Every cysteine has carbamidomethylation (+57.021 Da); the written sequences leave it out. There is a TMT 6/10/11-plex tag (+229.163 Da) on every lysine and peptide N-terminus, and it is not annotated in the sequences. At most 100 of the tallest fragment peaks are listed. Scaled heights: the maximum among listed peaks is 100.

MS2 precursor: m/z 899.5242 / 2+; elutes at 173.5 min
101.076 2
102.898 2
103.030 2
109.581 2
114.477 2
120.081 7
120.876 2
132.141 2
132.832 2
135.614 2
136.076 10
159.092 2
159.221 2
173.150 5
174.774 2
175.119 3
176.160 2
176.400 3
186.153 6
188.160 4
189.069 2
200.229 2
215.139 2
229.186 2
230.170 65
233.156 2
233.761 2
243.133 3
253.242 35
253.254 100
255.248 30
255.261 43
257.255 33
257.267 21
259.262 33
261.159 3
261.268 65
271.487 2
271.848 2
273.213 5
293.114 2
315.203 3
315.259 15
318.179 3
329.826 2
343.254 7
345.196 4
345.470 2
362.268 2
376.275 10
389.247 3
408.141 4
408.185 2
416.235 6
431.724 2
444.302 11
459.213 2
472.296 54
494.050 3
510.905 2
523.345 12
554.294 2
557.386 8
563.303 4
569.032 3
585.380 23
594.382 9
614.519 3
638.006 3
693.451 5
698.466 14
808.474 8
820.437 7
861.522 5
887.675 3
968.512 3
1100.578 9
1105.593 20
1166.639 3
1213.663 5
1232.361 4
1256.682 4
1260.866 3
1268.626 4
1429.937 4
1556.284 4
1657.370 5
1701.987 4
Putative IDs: {"IEILYEDVAFK": 0.99}
Monoisotopic mass: 1797.0330 Da
Error: +0.5 ppm
Cleavages seen: 10 of 10
Species: Mytilus galloprovincialis
Precursor neutral mass: 1797.034 Da
Assignments: [(376.275, "y1 +K"), (523.345, "y2 +F"), (594.382, "y3 +A"), (693.451, "y4 +V"), (808.474, "y5 +D"), (1100.578, "y7 +YE"), (1213.663, "y8 +L"), (343.254, "b1 +I"), (472.296, "b2 +E"), (585.380, "b3 +I"), (698.466, "b4 +L"), (861.522, "b5 +Y"), (1105.593, "b7 +ED"), (315.259, "a1"), (444.302, "a2"), (557.386, "a3"), (318.179, "internal-VAF"), (408.141, "internal-YED"), (120.081, "immonium F"), (136.076, "immonium Y"), (230.170, "whole tag")]

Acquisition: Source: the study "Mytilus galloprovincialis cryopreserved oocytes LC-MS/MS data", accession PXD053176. Material from Mytilus galloprovincialis was analysed. Sample conditions: material: oocytes; multiplexed conditions: seawater control, DMSO 1.5 M, ethylene glycol 1.5 M, each cryoprotectant with flash freezing or monitored slow freezing; fraction: 5. The protease used was trypsin. The instrument was LTQ Orbitrap Elite.